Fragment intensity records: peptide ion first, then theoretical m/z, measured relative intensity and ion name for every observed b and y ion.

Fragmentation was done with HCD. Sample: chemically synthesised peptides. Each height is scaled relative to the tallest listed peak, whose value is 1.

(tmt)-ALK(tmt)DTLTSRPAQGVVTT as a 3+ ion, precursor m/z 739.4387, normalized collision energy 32
443.792 1.00 <b4++> | 949.067 0.82 <b14++> | 998.601 0.63 <b15++> | 221.113 0.47 <y2+> | 899.533 0.22 <b13++> | 550.858 0.18 <b6++> | 1330.733 0.18 <y13+> | 722.948 0.16 <b9++>
494.316 0.14 <b5++> | 120.066 0.12 <y1+> | 301.207 0.10 <b1+> | 871.022 0.10 <b12++> | 386.278 0.08 <b3++> | 958.554 0.08 <y16++> | 1049.125 0.08 <b16++> | 601.381 0.06 <b7++>
1116.601 0.06 <y11+> | 320.182 0.04 <y3+> | 414.291 0.04 <b2+> | 644.897 0.04 <b8++> | 772.420 0.04 <y8+> | 806.993 0.04 <b11++> | 886.576 0.04 <b4+> | 902.012 0.04 <y15++>
1015.553 0.04 <y10+> | 1229.685 0.04 <y12+>

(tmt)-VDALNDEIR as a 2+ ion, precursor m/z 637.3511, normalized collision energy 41
288.203 1.00 <y2+> | 175.119 0.74 <y1+> | 444.266 0.68 <b2+> | 417.246 0.59 <y3+> | 857.457 0.54 <b6+> | 830.437 0.52 <y7+> | 515.303 0.51 <b3+> | 628.387 0.33 <b4+>
329.239 0.23 <b1+> | 986.499 0.22 <b7+> | 945.464 0.17 <y8+> | 742.430 0.14 <b5+> | 532.273 0.06 <y4+> | 646.315 0.06 <y5+> | 759.400 0.05 <y6+>

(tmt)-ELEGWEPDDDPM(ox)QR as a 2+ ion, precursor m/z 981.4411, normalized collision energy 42
359.213 1.00 <b1+> | 175.119 0.44 <y1+> | 472.297 0.35 <b2+> | 601.339 0.35 <b3+> | 658.361 0.35 <b4+> | 303.178 0.23 <y2+> | 547.266 0.14 <y4+> | 844.440 0.14 <b5+>
973.483 0.14 <b6+>

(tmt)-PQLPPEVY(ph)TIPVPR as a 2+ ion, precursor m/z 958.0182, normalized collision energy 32
568.366 1.00 <b3+> | 1347.671 0.55 <y11+> | 455.282 0.48 <b2+> | 272.172 0.37 <y2+> | 468.293 0.25 <y4+> | 1250.618 0.09 <y10+> | 891.514 0.07 <b6+> | 1447.744 0.06 <b10+>
1643.865 0.06 <b12+> | 175.119 0.05 <y1+> | 674.339 0.05 <y11++> | 1024.523 0.05 <y8+> | 665.418 0.04 <b4+> | 1460.755 0.04 <y12+> | 581.377 0.03 <y5+> | 925.454 0.03 <y7+>
990.582 0.03 <b7+> | 1153.565 0.03 <y9+> | 371.240 0.01 <y3+> | 682.425 0.01 <y6+> | 1233.612 0.01 <b8+> | 1334.660 0.01 <b9+> | 1740.917 0.01 <b13+>

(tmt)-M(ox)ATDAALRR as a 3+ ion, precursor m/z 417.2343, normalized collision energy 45
175.119 1.00 <y1+> | 293.693 0.53 <y5++> | 351.206 0.12 <y6++> | 258.174 0.08 <y4++> | 437.249 0.08 <y8++> | 377.206 0.07 <b1+> | 401.730 0.05 <y7++> | 222.656 0.04 <y3++>
586.378 0.03 <y5+> | 331.220 0.02 <y2+> | 444.304 0.02 <y3+> | 448.243 0.02 <b2+> | 166.114 0.01 <y2++> | 549.290 0.01 <b3+>

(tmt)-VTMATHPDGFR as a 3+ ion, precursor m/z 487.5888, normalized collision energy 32
591.289 1.00 <y5+> | 733.412 0.53 <b5+> | 379.209 0.35 <y3+> | 632.364 0.32 <b4+> | 296.148 0.17 <y5++> | 561.327 0.14 <b3+> | 494.236 0.12 <y4+> | 364.677 0.09 <y6++>
435.739 0.08 <b6++> | 430.286 0.07 <b2+> | 175.119 0.06 <y1+> | 329.239 0.05 <b1+> | 728.347 0.05 <y6+> | 541.779 0.03 <b8++> | 870.471 0.03 <b6+> | 566.764 0.02 <y10++>
570.289 0.02 <b9++> | 829.395 0.02 <y7+> | 643.824 0.01 <b10++> | 900.432 0.01 <y8+>

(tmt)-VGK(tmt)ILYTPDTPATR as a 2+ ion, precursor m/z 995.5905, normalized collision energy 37
545.304 1.00 <y5+> | 743.518 0.27 <b3+> | 175.119 0.22 <y1+> | 1445.877 0.18 <b9+> | 444.257 0.17 <y4+> | 969.686 0.16 <b5+> | 723.442 0.15 <b9++> | 856.602 0.14 <b4+>
329.239 0.13 <b1+> | 831.475 0.12 <y13++> | 617.402 0.10 <b7++> | 757.384 0.10 <y7+> | 1132.749 0.10 <b6+> | 1233.797 0.08 <b7+> | 1021.495 0.07 <y9+> | 1134.579 0.07 <y10+>
1247.663 0.07 <y11+> | 858.432 0.06 <y8+>

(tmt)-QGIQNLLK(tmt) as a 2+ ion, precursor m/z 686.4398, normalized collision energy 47
415.250 1.00 <b2+> | 358.229 0.86 <b1+> | 376.276 0.85 <y1+> | 770.436 0.47 <b5+> | 528.334 0.38 <b3+> | 489.360 0.35 <y2+> | 656.393 0.30 <b4+> | 602.444 0.13 <y3+>
883.520 0.11 <b6+> | 716.487 0.10 <y4+> | 844.545 0.06 <y5+> | 1014.651 0.06 <y7+> | 996.604 0.03 <b7+> | 957.629 0.01 <y6+>

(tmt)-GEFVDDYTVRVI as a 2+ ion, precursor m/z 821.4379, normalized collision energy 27
750.451 1.00 <y6+> | 892.425 0.92 <b6+> | 777.398 0.71 <b5+> | 865.478 0.61 <y7+> | 706.356 0.56 <b10++> | 755.891 0.38 <b11++> | 416.234 0.21 <b2+> | 563.303 0.11 <b3+>
662.371 0.10 <b4+> | 980.505 0.08 <y8+> | 1226.642 0.08 <y10+> | 1055.488 0.06 <b7+> | 1156.536 0.06 <b8+> | 387.271 0.05 <y3+> | 1079.573 0.05 <y9+> | 287.192 0.04 <b1+>
486.340 0.04 <y4+> | 231.170 0.03 <y2+>

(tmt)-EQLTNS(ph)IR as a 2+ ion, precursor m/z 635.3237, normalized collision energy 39
175.119 1.00 <y1+> | 487.271 0.52 <b2+> | 359.213 0.51 <b1+> | 288.203 0.49 <y2+> | 600.355 0.42 <b3+> | 815.446 0.29 <b5+> | 701.403 0.28 <b4+> | 285.126 0.06 <y4++>

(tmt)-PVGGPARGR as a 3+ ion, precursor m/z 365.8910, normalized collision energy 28
175.119 1.00 <y1+> | 540.334 0.41 <b4+> | 232.140 0.19 <y2+> | 483.313 0.17 <b3+> | 335.691 0.14 <y7++> | 426.291 0.12 <b2+> | 230.143 0.11 <y4++> | 670.374 0.10 <y7+>
278.669 0.08 <y5++> | 613.353 0.07 <y6+> | 769.443 0.06 <y8+> | 307.180 0.05 <y6++> | 385.225 0.05 <y8++> | 556.331 0.05 <y5+>